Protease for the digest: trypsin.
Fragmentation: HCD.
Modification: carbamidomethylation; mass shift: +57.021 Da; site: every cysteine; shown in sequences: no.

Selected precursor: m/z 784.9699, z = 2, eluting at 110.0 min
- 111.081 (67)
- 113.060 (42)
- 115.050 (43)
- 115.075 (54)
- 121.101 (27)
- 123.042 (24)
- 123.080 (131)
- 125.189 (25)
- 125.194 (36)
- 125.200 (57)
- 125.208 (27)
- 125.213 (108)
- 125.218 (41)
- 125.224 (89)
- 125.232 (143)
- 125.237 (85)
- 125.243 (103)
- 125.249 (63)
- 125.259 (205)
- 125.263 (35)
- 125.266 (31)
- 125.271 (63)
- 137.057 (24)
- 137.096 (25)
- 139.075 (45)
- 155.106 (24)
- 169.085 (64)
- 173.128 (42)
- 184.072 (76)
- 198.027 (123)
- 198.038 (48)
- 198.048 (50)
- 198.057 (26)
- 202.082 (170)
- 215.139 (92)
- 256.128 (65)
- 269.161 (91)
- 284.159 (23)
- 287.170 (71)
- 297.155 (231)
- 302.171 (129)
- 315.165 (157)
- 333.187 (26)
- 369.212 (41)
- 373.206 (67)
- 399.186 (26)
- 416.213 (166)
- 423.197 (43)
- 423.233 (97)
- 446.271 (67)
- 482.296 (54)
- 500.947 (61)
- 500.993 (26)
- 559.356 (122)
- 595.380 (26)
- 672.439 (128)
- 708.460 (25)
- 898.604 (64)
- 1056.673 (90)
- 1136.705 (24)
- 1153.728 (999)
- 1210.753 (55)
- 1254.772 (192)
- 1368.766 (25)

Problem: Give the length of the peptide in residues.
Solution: 15 amino acid residues.

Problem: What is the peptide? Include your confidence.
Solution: (+43.01)-ASITPGTILIILTGR [0.99]

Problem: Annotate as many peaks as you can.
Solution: 115.05 (b1) | 184.07 (b2-H2O) | 202.08 (b2) | 215.14 (internal IT) | 256.13 (internal TPG) | 284.16 (internal SIT-H2O) | 287.17 (a3) | 297.16 (b3-H2O) | 302.17 (internal SIT) | 315.17 (b3) | 333.19 (y3) | 369.21 (internal ITPG) | 416.21 (b4) | 446.27 (y4) | 482.30 (internal PGTIL) | 559.36 (y5) | 595.38 (internal PGTILI) | 672.44 (y6) | 898.60 (y8) | 1056.67 (y10) | 1136.71 (y11-NH3) | 1153.73 (y11) | 1254.77 (y12)